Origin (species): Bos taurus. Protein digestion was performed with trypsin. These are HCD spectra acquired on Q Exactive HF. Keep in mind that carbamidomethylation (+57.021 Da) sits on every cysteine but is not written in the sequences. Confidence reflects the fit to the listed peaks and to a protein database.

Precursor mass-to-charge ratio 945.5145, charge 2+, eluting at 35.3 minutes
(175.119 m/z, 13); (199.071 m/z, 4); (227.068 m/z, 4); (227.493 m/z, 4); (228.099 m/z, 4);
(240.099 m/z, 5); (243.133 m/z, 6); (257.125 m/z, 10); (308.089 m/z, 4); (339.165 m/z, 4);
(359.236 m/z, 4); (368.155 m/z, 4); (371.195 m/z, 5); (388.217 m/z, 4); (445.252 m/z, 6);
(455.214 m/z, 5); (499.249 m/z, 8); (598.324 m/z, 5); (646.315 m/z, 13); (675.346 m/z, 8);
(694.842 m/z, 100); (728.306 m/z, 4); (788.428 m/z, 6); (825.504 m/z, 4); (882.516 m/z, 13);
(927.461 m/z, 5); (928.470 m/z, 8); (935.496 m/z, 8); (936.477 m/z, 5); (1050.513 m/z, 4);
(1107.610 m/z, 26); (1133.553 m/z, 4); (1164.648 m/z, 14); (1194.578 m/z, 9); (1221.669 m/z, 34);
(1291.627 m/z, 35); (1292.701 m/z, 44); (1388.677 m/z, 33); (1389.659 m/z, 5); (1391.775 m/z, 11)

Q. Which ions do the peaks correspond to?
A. {"1292.701": "y15", "1221.669": "y14", "1107.610": "y12", "1164.648": "y13", "882.516": "y9", "175.119": "y1", "1391.775": "y16", "499.249": "b4", "243.133": "b2", "371.195": "b3", "598.324": "b5", "825.504": "y8", "359.236": "y3"}

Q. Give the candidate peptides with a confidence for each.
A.
* LEQQVAGGPGAGGPQLAALR 99%

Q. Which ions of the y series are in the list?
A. y1, y3, y8, y9, y12, y13, y14, y15 and y16.

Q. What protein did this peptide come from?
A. Laminin subunit beta 3 (LAMB3, F1MMK1), residues 752 to 771.

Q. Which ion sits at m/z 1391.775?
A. Ion y16 is the peak at m/z 1391.775: the last 16 residues (VAGGPGAGGPQLAALR), charge 1+.

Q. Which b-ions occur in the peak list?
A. b2, b3, b4 and b5.